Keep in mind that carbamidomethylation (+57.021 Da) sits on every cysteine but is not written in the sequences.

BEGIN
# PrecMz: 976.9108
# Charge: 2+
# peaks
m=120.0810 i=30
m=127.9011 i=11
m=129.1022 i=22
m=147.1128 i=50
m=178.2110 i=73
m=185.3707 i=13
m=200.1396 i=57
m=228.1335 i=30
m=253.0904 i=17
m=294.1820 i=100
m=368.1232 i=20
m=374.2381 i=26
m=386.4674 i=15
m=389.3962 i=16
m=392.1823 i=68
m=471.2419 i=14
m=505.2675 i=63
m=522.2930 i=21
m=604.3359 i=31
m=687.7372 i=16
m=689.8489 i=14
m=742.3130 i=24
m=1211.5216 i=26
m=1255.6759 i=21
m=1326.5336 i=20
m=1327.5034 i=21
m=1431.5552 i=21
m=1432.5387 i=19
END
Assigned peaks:
- y1, 147.1128
- y2, 294.1820
- y4, 522.2930
- y11, 1211.5216
- y12, 1326.5336
- b2, 228.1335
- b6, 742.3130
- b13, 1431.5552
- y1-H2O, 129.1022
- y3-NH3, 392.1823
- y4-NH3, 505.2675
- a2, 200.1396
- int. DHD, 368.1232
- Imm-F, 120.0810
Proposed sequence: NLFDHDAEGSDDDIDFK
Probability correct: 90%
Not ruled out: none close
Modifications: none; Theoretical neutral mass: 1951.8072 Da; Mass error: -0.1 ppm; Share of listed intensity explained: 64%; Cleavages seen: 6 of 16; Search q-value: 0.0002; From protein: Probable RNA-binding protein CG14230 (LOC113495090, A0A7E5VMD2); Stretches of unproven order: N1-L2, F3-H5, A7-D13, I14-D15

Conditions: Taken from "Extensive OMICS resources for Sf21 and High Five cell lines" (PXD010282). Species in the dataset: Spodoptera frugiperda and Trichoplusia ni. Conditions of this sample: strain: High Five; material: cells; extract: tryptic peptides, high pH reversed-phase prefractionated; method: MaxQuant Andromeda peak list, HCD FTMS. Proteolytic enzyme: trypsin. Note that fragments of known charge are reported as if singly charged.